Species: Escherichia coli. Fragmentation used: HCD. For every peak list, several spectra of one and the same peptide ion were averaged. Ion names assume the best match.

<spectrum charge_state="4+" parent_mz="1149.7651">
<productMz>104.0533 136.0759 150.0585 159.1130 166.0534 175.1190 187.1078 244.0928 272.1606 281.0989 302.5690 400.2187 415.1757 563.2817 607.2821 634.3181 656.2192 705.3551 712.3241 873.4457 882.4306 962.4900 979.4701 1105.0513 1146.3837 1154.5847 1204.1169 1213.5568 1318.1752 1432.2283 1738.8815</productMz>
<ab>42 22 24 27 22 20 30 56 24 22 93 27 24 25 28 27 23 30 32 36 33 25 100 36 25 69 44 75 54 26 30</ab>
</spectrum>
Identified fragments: 104.05 imm(M); 136.08 imm(Y); 150.06 y1; 272.16 b3; 281.10 y2; 400.22 b4; 563.28 b5; 634.32 b6; 656.22 y7; 705.36 b7; 873.45 b9-H2O; 962.49 b10; 1146.38 y13
Peptide matches:
1. SALQYAASVAGLMITTEC(cam)MVTDLPKNDAADLGAAGGMGGMGGM(ox)GGMM | doubtful
2. SALQYAASVAGLMITTEC(cam)MVTDLPKNDAADLGAAGGMGGMGGMGGMM(ox) | doubtful